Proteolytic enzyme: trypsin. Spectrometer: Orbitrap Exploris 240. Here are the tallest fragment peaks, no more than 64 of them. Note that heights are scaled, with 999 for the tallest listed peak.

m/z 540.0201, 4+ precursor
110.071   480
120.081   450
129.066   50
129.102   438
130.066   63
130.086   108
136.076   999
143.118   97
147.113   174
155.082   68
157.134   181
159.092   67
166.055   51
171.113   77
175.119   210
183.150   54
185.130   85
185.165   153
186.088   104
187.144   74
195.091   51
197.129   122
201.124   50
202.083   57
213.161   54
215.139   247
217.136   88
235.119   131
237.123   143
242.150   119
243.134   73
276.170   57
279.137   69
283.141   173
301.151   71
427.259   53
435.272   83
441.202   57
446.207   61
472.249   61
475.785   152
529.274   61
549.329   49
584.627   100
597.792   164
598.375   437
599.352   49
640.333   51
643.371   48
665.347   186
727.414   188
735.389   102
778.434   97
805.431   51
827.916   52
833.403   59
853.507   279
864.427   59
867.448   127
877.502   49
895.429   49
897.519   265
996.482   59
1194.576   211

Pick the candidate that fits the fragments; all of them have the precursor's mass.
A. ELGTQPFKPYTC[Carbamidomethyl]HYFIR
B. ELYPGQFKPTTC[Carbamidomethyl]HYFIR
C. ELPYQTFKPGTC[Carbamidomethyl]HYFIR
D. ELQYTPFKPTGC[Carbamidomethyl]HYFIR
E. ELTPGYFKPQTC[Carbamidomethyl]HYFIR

B, that is, ELYPGQFKPTTC[Carbamidomethyl]HYFIR. The b and y ions that match come to 6 for A, 10 for B, 7 for C, 5 for D and 6 for E.

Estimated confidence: confident, 99%
Fragment matches:
110.071 imm. H
120.081 imm. F
136.076 imm. Y
175.119 y(1)
215.139 a(2)
243.134 b(2)
283.141 int PGQ
435.272 y(3)
446.207 int YPGQ
584.627 y(14)+++
597.792 y(9)++
735.389 y(5)
827.916 y(13)++
867.448 y(14)-H2O++
895.429 y(6)
996.482 y(7)
1194.576 y(9)